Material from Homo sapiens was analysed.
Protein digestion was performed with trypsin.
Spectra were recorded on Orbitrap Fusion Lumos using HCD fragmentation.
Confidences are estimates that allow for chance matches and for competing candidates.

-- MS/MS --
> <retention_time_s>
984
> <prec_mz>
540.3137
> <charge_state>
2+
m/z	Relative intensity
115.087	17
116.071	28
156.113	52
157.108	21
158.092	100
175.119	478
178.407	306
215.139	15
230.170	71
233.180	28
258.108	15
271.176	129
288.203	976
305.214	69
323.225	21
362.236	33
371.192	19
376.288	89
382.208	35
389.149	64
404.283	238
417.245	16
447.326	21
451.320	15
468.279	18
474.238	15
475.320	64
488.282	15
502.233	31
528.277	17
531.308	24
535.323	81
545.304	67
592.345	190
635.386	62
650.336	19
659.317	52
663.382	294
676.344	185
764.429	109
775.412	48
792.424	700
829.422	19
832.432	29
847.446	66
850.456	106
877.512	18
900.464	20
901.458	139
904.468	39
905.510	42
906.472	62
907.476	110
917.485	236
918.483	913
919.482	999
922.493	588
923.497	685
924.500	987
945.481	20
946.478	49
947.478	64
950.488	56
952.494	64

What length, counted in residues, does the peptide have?
7 residues.

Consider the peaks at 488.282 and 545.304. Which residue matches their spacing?
The step is 57.022; glycine (G) has residue mass 57.021 and matches it.

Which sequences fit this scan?
[TMTpro]-VMGAEIR (prob. 0.85); [TMTpro]-VMGAELR (prob. 0.10)

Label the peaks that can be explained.
157.108 -> y1-H2O; 158.092 -> y1-NH3; 175.119 -> y1; 258.108 -> int GAE; 271.176 -> y2-NH3; 288.203 -> y2; 305.214 -> tag ion; 371.192 -> int GAEI; 376.288 -> a1; 389.149 -> int MGAE; 404.283 -> b1; 417.245 -> y3; 488.282 -> y4; 528.277 -> y5-NH3; 531.308 -> prec-H2O^2; 535.323 -> b2; 545.304 -> y5; 592.345 -> b3; 635.386 -> a4; 659.317 -> y6-NH3; 663.382 -> b4; 676.344 -> y6; 764.429 -> a5; 792.424 -> b5; 877.512 -> a6; 905.510 -> b6

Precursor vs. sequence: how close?
The calculated value is m/z 540.3138, and the resulting error is -0.1 ppm.

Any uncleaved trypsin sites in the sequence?
No site was missed.

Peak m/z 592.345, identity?
What appears at m/z 592.345 is b3, namely the first 3 residues (VMG), charge 1+.

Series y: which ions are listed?
y1, y2, y3, y4, y5 and y6.